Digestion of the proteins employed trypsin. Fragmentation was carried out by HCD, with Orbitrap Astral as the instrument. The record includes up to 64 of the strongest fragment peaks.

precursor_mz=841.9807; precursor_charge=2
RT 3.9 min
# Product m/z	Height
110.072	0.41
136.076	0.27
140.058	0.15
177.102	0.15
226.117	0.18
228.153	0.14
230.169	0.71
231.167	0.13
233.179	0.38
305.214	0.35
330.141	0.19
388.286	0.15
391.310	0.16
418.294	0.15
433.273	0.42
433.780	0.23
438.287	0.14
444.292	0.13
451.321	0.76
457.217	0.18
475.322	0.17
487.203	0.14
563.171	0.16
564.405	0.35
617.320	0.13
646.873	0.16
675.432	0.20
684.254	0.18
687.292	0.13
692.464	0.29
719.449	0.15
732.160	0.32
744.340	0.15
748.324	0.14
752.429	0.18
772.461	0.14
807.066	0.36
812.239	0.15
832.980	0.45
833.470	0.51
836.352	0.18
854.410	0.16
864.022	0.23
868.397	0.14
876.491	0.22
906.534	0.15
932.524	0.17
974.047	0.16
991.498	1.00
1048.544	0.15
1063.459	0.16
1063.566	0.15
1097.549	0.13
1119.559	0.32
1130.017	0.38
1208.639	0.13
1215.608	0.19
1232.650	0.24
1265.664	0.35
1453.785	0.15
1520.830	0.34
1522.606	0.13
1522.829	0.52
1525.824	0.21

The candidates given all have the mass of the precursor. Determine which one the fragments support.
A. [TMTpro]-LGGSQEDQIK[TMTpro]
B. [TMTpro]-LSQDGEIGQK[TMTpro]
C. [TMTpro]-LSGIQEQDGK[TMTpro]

A, sequence [TMTpro]-LGGSQEDQIK[TMTpro].

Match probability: 99%
Peaks accounted for: 305.21: tag ion, 330.14: int(GGSQ), 418.29: b1, 451.32: y1, 475.32: b2, 564.41: y2, 675.43: y3-17, 692.46: y3, 832.98: precursor-18(2+), 833.47: precursor-17(2+), 876.49: b6, 991.50: b7, 1119.56: b8, 1208.64: y8, 1215.61: b9-17, 1232.65: b9, 1265.66: y9